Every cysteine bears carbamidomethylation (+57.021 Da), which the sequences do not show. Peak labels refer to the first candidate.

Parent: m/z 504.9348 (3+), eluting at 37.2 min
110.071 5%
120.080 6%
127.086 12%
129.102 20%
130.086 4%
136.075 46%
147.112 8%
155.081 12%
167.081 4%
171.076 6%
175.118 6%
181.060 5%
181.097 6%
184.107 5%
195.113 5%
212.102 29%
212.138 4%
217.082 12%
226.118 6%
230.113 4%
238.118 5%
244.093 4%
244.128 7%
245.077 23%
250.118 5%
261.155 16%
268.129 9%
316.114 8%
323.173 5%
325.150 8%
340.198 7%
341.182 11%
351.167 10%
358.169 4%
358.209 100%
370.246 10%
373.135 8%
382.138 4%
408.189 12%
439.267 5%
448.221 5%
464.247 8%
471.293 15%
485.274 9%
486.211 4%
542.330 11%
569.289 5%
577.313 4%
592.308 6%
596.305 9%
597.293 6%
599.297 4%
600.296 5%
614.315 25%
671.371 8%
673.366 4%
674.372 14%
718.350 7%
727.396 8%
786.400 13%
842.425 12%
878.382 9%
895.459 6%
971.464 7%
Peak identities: 147.112 (y1) | 261.155 (y2) | 358.209 (y3) | 471.293 (y4) | 542.330 (y5) | 671.371 (y6) | 786.400 (y7) | 370.246 (b3) | 485.274 (b4) | 614.315 (b5) | 727.396 (b6) | 842.425 (b7) | 971.464 (b8) | 129.102 (y1-H2O) | 130.086 (y1-NH3) | 244.128 (y2-NH3) | 340.198 (y3-H2O) | 341.182 (y3-NH3) | 596.305 (b5-H2O) | 597.293 (b5-NH3) | 569.289 (b10-H2O^2) | 184.107 (internal-PN-CO) | 212.102 (internal-PN) | 217.082 (internal-DE-CO) | 244.093 (internal-QD) | 245.077 (internal-DE) | 316.114 (internal-DEA) | 373.135 (internal-QDE)
Peptide: KLQDEIDEALPNK, probability 99%
Modifications: none | Formula: C65H109N17O24 | Calculated mass: 1511.7831 Da | Explained intensity: 60% | Precursor neutral mass: 1511.783 Da

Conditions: Sample organism: Mus musculus. Peptides were produced with trypsin as the protease. The instrument was LTQ Orbitrap Elite, and the fragmentation method was HCD.